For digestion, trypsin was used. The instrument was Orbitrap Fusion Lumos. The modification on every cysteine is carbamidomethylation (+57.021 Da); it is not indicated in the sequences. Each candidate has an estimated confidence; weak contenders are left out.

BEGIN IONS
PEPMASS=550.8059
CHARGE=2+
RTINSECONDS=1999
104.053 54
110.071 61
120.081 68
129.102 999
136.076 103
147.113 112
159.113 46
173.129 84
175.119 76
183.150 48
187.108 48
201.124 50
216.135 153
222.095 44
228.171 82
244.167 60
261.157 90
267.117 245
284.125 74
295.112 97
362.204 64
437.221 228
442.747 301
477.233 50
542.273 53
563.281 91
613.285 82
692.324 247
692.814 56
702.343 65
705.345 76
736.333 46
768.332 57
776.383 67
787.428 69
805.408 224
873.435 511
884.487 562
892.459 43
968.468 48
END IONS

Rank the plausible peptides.
KVPADITDNK
Est. probability: 98%

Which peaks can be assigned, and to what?
| m/z | ion |
|---|---|
| 129.10 | y1-H2O |
| 873.44 | y8 |
| 437.22 | y8++ |
| 147.11 | y1 |
| 261.16 | y2 |
| 613.29 | PADITD internal |
| 228.17 | b2 |
| 705.35 | y6 |
| 284.13 | PAD internal |
| 776.38 | y7 |
| 477.23 | y4 |

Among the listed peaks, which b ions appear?
b2.

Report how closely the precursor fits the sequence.
The calculated m/z comes out at 550.8009, for an error of +9.0 ppm.